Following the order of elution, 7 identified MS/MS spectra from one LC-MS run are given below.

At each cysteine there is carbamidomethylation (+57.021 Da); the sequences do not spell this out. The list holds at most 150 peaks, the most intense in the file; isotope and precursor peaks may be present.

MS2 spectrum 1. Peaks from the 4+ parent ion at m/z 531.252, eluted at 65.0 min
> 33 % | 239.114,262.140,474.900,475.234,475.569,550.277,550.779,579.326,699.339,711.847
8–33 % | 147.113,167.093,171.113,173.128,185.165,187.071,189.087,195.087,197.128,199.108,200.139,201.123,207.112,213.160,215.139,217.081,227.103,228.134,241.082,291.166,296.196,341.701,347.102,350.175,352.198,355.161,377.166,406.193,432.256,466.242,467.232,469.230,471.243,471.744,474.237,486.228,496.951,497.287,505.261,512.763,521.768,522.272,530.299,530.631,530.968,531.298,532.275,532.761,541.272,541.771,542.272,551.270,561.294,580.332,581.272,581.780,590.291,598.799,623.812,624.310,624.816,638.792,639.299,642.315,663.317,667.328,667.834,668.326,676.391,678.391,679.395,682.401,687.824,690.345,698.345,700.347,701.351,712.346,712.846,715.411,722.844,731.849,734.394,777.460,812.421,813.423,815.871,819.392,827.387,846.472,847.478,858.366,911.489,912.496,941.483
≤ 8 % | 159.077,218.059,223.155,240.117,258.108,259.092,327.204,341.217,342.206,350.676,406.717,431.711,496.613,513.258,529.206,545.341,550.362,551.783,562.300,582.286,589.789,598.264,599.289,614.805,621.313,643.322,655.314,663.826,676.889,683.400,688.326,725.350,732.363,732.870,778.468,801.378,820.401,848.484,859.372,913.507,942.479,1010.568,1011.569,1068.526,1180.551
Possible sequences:
#1 LSLCGEESFGTGSDHIREK (0.99)
PTMs: only the fixed ones | Source protein: Phosphoglucomutase-1 (Pgm1, Q9D0F9) | Organism: Mus musculus
Assigned peaks:
| m/z | ion |
|---|---|
| 147.113 | y1 |
| 173.128 | a2 |
| 201.123 | b2 |
| 296.196 | b3-H2O |
| 341.701 | y5 2+ |
| 342.206 | y5 2+ isotope |
| 347.102 | int CGE |
| 432.256 | y3 |
| 471.243 | y8 2+ |
| 471.744 | y8 2+ isotope |
| 474.237 | b4 |
| 512.763 | y9-H2O 2+ |
| 521.768 | y9 2+ |
| 522.272 | y9 2+ isotope |
| 541.272 | y10-H2O 2+ |
| 541.771 | y10-H2O 2+ isotope |
| 542.272 | y10-H2O 2+ 2nd isotope |
| 545.341 | y4 |
| 550.277 | y10 2+ |
| 550.779 | y10 2+ isotope |
| 614.805 | y11-H2O 2+ |
| 623.812 | y11 2+ |
| 624.310 | y11 2+ isotope |
| 624.816 | y11 2+ 2nd isotope |
| 667.328 | y12 2+ |
| 667.834 | y12 2+ isotope |
| 682.401 | y5 |
| 683.400 | y5 isotope |
| 722.844 | y13-H2O 2+ |
| 731.849 | y13 2+ |
| 815.871 | y15-H2O 2+ |
| 858.366 | b8-H2O |
| 859.372 | b8-H2O isotope |
| 941.483 | y8 |
| 942.479 | y8 isotope |

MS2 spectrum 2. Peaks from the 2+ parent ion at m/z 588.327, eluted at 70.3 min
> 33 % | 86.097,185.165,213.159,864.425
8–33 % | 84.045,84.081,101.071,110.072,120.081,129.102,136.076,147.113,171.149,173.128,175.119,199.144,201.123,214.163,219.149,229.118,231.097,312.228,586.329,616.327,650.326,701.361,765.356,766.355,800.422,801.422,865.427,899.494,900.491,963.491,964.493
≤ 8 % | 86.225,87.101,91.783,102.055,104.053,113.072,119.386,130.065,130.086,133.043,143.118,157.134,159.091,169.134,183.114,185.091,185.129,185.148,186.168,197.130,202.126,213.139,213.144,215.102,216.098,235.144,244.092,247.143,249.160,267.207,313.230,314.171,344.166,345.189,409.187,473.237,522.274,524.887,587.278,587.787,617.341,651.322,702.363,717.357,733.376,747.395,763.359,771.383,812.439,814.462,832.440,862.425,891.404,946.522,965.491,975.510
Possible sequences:
#1 VLVVDQLSM[Oxidation]R (0.99)
PTMs: oxidation on M9 | Source protein: Syntaxin-binding protein 1 (Stxbp1, O08599) | Organism: Mus musculus
Assigned peaks:
| m/z | ion |
|---|---|
| 84.045 | imm(Q-NH3) |
| 86.097 | imm(L/I) |
| 87.101 | imm(L/I) isotope |
| 101.071 | imm(Q) |
| 104.053 | imm(M) |
| 171.149 | int VV-CO |
| 173.128 | int LS-CO |
| 175.119 | y1 |
| 183.114 | int LS-H2O |
| 185.165 | a2 |
| 186.168 | a2 isotope |
| 199.144 | int VV |
| 201.123 | int LS |
| 202.126 | int LS isotope |
| 213.159 | b2 |
| 214.163 | b2 isotope |
| 215.102 | int VD |
| 216.098 | int DQ-CO |
| 244.092 | int DQ |
| 312.228 | b3 |
| 313.230 | b3 isotope |
| 314.171 | int VVD |
| 345.189 | y3-CH4SO |
| 409.187 | y3 |
| 522.274 | y4 |
| 586.329 | y5-CH4SO |
| 650.326 | y5 |
| 701.361 | y6-CH4SO |
| 702.363 | y6-CH4SO isotope |
| 765.356 | y6 |
| 766.355 | y6 isotope |
| 800.422 | y7-CH4SO |
| 801.422 | y7-CH4SO isotope |
| 864.425 | y7 |
| 865.427 | y7 isotope |
| 899.494 | y8-CH4SO |
| 900.491 | y8-CH4SO isotope |
| 963.491 | y8 |
| 964.493 | y8 isotope |
| 965.491 | y8 2nd isotope |

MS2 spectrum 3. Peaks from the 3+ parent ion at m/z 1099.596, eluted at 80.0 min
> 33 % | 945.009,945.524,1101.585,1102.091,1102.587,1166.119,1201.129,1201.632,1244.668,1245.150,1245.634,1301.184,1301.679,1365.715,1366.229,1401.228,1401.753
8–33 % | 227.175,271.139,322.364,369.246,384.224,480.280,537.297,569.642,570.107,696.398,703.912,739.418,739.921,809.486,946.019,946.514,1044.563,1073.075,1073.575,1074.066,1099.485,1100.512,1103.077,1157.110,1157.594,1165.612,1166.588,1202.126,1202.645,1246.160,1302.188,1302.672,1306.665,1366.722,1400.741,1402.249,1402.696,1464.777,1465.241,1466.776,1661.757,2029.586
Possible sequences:
#1 ILAAQAQLSAQGGAQPSVEAPAPPRPTATQLTR (0.90)
PTMs: none | Source protein: Mitochondrial glutamate carrier 1 (Slc25a22, Q9D6M3) | Organism: Mus musculus
Assigned peaks:
| m/z | ion |
|---|---|
| 227.175 | b2 |
| 271.139 | int AAQ |
| 369.246 | b4 |
| 384.224 | int LAAQ |
| 480.280 | b5-NH3 |
| 696.398 | b7 |
| 809.486 | b8 |
| 945.009 | y18 2+ |
| 1044.563 | y20 2+ |
| 1073.075 | y21 2+ |
| 1073.575 | y21 2+ isotope |
| 1101.585 | y22 2+ |
| 1102.091 | y22 2+ isotope |
| 1102.587 | y22 2+ 2nd isotope |
| 1157.110 | y23-NH3 2+ |
| 1165.612 | y23 2+ |
| 1166.119 | y23 2+ isotope |
| 1201.129 | y24 2+ |
| 1201.632 | y24 2+ isotope |
| 1202.126 | y24 2+ 2nd isotope |
| 1244.668 | y25 2+ |
| 1245.150 | b26-H2O 2+ |
| 1301.184 | y26 2+ |
| 1301.679 | y26 2+ isotope |
| 1302.188 | y26 2+ 2nd isotope |
| 1400.741 | y28 2+ |
| 1464.777 | y29 2+ |

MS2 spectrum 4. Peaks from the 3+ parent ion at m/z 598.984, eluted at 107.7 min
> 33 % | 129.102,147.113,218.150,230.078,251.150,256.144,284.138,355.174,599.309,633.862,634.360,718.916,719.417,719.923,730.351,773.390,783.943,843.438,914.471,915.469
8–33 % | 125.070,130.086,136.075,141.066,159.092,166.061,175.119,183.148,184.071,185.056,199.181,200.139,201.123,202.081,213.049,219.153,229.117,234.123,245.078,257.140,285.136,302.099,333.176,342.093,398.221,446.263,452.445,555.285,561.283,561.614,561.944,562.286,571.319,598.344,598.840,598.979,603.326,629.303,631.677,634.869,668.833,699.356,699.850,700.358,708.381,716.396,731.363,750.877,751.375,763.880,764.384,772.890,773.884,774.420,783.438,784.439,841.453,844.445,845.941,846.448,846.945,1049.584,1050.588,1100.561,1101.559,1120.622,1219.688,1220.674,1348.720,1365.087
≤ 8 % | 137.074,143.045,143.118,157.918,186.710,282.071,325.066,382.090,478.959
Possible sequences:
#1 NDEGIAYRGLFIIDAK (0.90)
PTMs: none | Source protein: Peroxiredoxin-2 (Prdx2, Q61171) | Organism: Mus musculus
Assigned peaks:
| m/z | ion |
|---|---|
| 129.102 | y1-H2O |
| 130.086 | y1-NH3 |
| 136.075 | imm(Y) |
| 147.113 | y1 |
| 200.139 | y2-H2O |
| 201.123 | y2-NH3 |
| 202.081 | a2 |
| 213.049 | b2-NH3 |
| 218.150 | y2 |
| 219.153 | y2 isotope |
| 230.078 | b2 |
| 302.099 | int DEG |
| 333.176 | y3 |
| 342.093 | b3-NH3 |
| 446.263 | y4 |
| 633.862 | y11 2+ |
| 634.360 | y11 2+ isotope |
| 718.916 | y13 2+ |
| 719.417 | y13 2+ isotope |
| 719.923 | y13 2+ 2nd isotope |
| 783.438 | y14 2+ |
| 783.943 | y14 2+ isotope |
| 784.439 | y14 2+ 2nd isotope |

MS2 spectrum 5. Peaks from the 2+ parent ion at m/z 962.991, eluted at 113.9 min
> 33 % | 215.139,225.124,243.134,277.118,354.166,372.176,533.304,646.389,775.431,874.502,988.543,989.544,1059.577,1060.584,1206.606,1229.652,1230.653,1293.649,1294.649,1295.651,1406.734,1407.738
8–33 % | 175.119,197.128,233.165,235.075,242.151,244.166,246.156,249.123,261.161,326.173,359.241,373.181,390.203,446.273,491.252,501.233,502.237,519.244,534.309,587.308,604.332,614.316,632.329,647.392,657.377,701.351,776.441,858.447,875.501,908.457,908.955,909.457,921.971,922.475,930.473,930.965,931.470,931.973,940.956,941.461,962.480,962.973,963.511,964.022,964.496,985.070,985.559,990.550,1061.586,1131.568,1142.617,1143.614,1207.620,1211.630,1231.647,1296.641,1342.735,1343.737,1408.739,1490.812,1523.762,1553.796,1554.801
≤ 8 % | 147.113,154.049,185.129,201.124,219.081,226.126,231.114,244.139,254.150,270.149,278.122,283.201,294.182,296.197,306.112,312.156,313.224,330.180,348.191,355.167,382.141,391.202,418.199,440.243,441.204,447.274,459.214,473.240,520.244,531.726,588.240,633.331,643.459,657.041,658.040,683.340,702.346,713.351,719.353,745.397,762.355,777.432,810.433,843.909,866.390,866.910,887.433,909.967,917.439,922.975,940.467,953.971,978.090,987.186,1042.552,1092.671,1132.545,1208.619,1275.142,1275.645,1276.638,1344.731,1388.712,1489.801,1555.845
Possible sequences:
#1 ELEFLSM[Oxidation]ANVELSSLAR (0.99)
PTMs: oxidation on M7 | Source protein: Acidic leucine-rich nuclear phosphoprotein 32 family member E (Anp32e, P97822) | Organism: Mus musculus
Assigned peaks:
| m/z | ion |
|---|---|
| 175.119 | y1 |
| 185.129 | int LA |
| 201.124 | int LS |
| 215.139 | a2 |
| 219.081 | int M[Oxidation]A |
| 225.124 | b2-H2O |
| 226.126 | b2-H2O isotope |
| 233.165 | int FL-CO |
| 235.075 | int SM[Oxidation] |
| 243.134 | b2 |
| 244.139 | b2 isotope |
| 246.156 | y2 |
| 249.123 | int EF-CO |
| 261.161 | int FL |
| 277.118 | int EF |
| 278.122 | int EF isotope |
| 306.112 | int SM[Oxidation]A |
| 330.180 | int FLS-H2O |
| 348.191 | int FLS |
| 354.166 | b3-H2O |
| 355.167 | b3-H2O isotope |
| 359.241 | y3 |
| 372.176 | b3 |
| 373.181 | b3 isotope |
| 390.203 | int LEF |
| 446.273 | y4 |
| 447.274 | y4 isotope |
| 491.252 | a4 |
| 501.233 | b4-H2O |
| 502.237 | b4-H2O isotope |
| 519.244 | b4 |
| 520.244 | b4 isotope |
| 533.304 | y5 |
| 534.309 | y5 isotope |
| 604.332 | a5 |
| 614.316 | b5-H2O |
| 632.329 | b5 |
| 633.331 | b5 isotope |
| 646.389 | y6 |
| 647.392 | y6 isotope |
| 701.351 | b6-H2O |
| 775.431 | y7 |
| 776.441 | y7 isotope |
| 866.390 | b7 |
| 874.502 | y8 |
| 875.501 | y8 isotope |
| 988.543 | y9 |
| 989.544 | y9 isotope |
| 990.550 | y9 2nd isotope |
| 1042.552 | y10-NH3 |
| 1059.577 | y10 |
| 1060.584 | y10 isotope |
| 1061.586 | y10 2nd isotope |
| 1142.617 | y11-CH4SO |
| 1143.614 | y11-CH4SO isotope |
| 1206.606 | y11 |
| 1229.652 | y12-CH4SO |
| 1230.653 | y12-CH4SO isotope |
| 1231.647 | y12-CH4SO 2nd isotope |
| 1293.649 | y12 |
| 1294.649 | y12 isotope |
| 1295.651 | y12 2nd isotope |
| 1342.735 | y13-CH4SO |
| 1343.737 | y13-CH4SO isotope |
| 1344.731 | y13-CH4SO 2nd isotope |
| 1388.712 | y13-H2O |
| 1406.734 | y13 |
| 1407.738 | y13 isotope |
| 1408.739 | y13 2nd isotope |
| 1489.801 | y14-CH4SO |
| 1490.812 | y14-CH4SO isotope |
| 1553.796 | y14 |
| 1554.801 | y14 isotope |

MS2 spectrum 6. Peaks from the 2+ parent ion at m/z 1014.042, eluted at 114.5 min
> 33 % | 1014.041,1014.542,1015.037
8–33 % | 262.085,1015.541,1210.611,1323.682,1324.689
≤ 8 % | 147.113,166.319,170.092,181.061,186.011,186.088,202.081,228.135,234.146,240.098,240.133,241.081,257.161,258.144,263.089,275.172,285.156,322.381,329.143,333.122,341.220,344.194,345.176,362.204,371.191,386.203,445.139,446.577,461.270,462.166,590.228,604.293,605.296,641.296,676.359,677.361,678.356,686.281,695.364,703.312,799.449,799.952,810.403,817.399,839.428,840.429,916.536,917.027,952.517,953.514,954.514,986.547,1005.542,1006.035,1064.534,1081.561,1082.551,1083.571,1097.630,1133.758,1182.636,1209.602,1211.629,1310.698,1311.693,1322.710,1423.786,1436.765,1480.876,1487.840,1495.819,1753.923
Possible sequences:
#1 SNIDALLGRLEQIAEEQK (0.90)
PTMs: none | Source protein: RNA-binding protein Raly (Raly, Q64012) | Organism: Mus musculus
Assigned peaks:
| m/z | ion |
|---|---|
| 147.113 | y1 |
| 202.081 | b2 |
| 257.161 | y2-H2O |
| 258.144 | y2-NH3 |
| 275.172 | y2 |
| 386.203 | y3-H2O |
| 604.293 | y5 |
| 605.296 | y5 isotope |
| 799.449 | y14 2+ |
| 799.952 | y14 2+ isotope |
| 1014.041 | precursor 2+ |
| 1014.542 | precursor 2+ isotope |
| 1015.037 | precursor 2+ 2nd isotope |
| 1015.541 | precursor 2+ 3rd isotope |
| 1182.636 | b11 |
| 1310.698 | b12 |
| 1311.693 | b12 isotope |
| 1423.786 | b13 |
Probably mixed in: NM[Oxidation]AEQIIQEIYSQVQSK (2+, m/z 1013.00): y2 234.146, b2 262.085, b3 333.122, y3 362.204, y4 461.270, b4 462.166, y6 676.359, b6 703.312, y7 839.428, y10 1209.602

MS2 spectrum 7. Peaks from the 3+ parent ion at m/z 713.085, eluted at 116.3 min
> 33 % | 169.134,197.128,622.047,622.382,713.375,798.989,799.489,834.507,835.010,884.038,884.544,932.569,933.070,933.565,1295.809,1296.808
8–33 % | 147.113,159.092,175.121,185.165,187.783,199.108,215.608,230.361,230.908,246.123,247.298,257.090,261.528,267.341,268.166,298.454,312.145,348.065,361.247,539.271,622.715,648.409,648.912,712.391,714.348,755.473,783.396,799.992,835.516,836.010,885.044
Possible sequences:
#1 WSPVASTLPELVQRLVTIK (0.90)
PTMs: none | Source protein: Dynactin subunit 2 (Dctn2, Q99KJ8) | Organism: Mus musculus
Assigned peaks:
| m/z | ion |
|---|---|
| 147.113 | y1 |
| 159.092 | imm(W) |
| 169.134 | int PV-CO |
| 197.128 | int PV |
| 246.123 | a2 |
| 268.166 | int PVA |
| 361.247 | y3 |
| 622.047 | y17 3+ |
| 622.382 | y17 3+ isotope |
| 622.715 | y17 3+ 2nd isotope |
| 648.409 | y11 2+ |
| 648.912 | y11 2+ isotope |
| 755.473 | y13 2+ |
| 798.989 | y14 2+ |
| 799.489 | y14 2+ isotope |
| 799.992 | y14 2+ 2nd isotope |
| 834.507 | y15 2+ |
| 835.010 | y15 2+ isotope |
| 835.516 | y15 2+ 2nd isotope |
| 836.010 | y15 2+ 3rd isotope |
| 884.038 | y16 2+ |
| 884.544 | y16 2+ isotope |
| 885.044 | y16 2+ 2nd isotope |
| 932.569 | y17 2+ |
| 933.070 | y17 2+ isotope |
| 933.565 | y17 2+ 2nd isotope |
| 1295.809 | y11 |
| 1296.808 | y11 isotope |

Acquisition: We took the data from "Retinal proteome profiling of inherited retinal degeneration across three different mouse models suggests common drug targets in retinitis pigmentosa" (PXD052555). The specimen is from Mus musculus. Sample conditions: material: retina; genotype: Pde6b rd10 homozygous; health: retinitis pigmentosa model; time: postnatal day 38; setting: dark rearing to postnatal day 28, then cyclic light rearing for 9 days; sex: female. Proteins were proteolysed with trypsin. How were the spectra acquired? On Q Exactive, using HCD.